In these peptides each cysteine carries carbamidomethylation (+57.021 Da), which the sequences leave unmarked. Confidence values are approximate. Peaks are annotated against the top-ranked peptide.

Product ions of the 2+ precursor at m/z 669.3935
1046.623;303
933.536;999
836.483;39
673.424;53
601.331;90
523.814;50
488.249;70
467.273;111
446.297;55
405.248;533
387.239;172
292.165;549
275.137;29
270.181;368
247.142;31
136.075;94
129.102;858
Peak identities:
y4	446.297
y7	673.424
y8	836.483
y9	933.536
y9^2	467.273
y10	1046.623
y10^2	523.814
b2	292.165
b3	405.248
y1-H2O	129.102
b2-NH3	275.137
b3-H2O	387.239
internal PYGAV	488.249
internal PYGAVI	601.331
immonium Y	136.075
ID: YKLPYGAVISVK
Match probability: 90%
PTMs: none
Matched intensity: 91%
Cleavages seen: 5 of 11
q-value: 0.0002
Source protein: DNA-directed RNA polymerase subunit beta' (rpoC, Q88QP1)
Taxon: Pseudomonas putida
Stretches of unproven order: Y1-K2, G6-V8, I9-K12

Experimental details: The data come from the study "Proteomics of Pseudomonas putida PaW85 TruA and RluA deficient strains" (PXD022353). The sample was prepared from Pseudomonas putida KT2440. Conditions of this sample: strain: PaW85 (KT2440 isogenic); material: whole cells; genotype: wild type; medium: M9 glucose + casamino acids; time: mid-log phase. Digestion of the proteins employed trypsin. Instrument for these spectra: LTQ Orbitrap XL.